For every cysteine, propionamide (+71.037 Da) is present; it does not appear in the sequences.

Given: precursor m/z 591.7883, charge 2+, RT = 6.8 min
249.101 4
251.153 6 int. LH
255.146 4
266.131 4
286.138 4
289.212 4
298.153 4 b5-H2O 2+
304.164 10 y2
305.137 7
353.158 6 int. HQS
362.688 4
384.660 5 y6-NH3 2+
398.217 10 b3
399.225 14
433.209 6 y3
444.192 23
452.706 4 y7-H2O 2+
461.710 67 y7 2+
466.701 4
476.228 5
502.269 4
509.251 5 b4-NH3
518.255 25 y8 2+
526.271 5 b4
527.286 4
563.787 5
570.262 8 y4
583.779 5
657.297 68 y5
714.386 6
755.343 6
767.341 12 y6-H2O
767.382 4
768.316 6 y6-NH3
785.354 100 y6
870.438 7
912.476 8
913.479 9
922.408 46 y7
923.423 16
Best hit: FLHQSHEER
Conf.: 99%
Not ruled out: none close
Modified residues: none | Molecular formula: C51H75N17O16 | Calculated monoisotopic mass: 1181.5578 Da | Mass error: +3.6 ppm | Bonds covered: 7 of 8 | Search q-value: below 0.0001 | Species: Homo sapiens | Specificity: one end was not made by the enzyme | Order not fixed by the main ion series: E8-R9

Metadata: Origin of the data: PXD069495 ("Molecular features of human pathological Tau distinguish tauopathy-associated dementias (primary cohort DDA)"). The sample was taken from Homo sapiens. Experimental condition: material: cerebral cortex; clinical group: chronic traumatic encephalopathy; extract: sarkosyl-insoluble fraction. The peptides come from proteins digested with trypsin. Recorded on timsTOF Pro.